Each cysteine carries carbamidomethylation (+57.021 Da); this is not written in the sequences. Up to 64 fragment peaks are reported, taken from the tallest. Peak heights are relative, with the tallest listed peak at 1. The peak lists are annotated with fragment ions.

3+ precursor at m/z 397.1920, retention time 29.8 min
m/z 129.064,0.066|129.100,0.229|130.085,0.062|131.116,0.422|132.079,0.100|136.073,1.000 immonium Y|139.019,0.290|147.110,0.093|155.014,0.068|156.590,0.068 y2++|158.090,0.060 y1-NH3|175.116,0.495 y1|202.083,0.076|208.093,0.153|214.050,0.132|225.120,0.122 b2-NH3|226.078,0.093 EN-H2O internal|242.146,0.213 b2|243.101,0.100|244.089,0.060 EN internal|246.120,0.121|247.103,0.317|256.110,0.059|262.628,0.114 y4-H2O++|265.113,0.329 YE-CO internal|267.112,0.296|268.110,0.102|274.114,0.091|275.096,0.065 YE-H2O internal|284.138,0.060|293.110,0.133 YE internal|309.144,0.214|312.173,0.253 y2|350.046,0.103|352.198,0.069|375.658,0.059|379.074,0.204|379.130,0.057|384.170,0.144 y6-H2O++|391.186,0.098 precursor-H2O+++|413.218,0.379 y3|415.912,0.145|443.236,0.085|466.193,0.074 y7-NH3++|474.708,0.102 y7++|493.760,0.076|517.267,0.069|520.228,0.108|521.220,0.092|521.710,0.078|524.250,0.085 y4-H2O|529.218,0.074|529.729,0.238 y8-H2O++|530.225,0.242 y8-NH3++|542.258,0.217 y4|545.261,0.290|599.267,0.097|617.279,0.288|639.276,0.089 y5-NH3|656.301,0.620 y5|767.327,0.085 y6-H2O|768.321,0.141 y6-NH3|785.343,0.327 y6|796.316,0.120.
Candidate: LQYENETHR
ID confidence: 0.99
Other possibilities: none
Modified residues: none
Elemental formula: C50H76N16O18
Calculated monoisotopic mass: 1188.5523 Da
Precursor error: +1.5 ppm
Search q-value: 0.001
Observed mass: 1188.554 Da

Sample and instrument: Sample conditions: organism: Nicotiana benthamiana. Digested with trypsin. Tandem mass spectra were obtained on Orbitrap Exploris 480 by means of HCD fragmentation.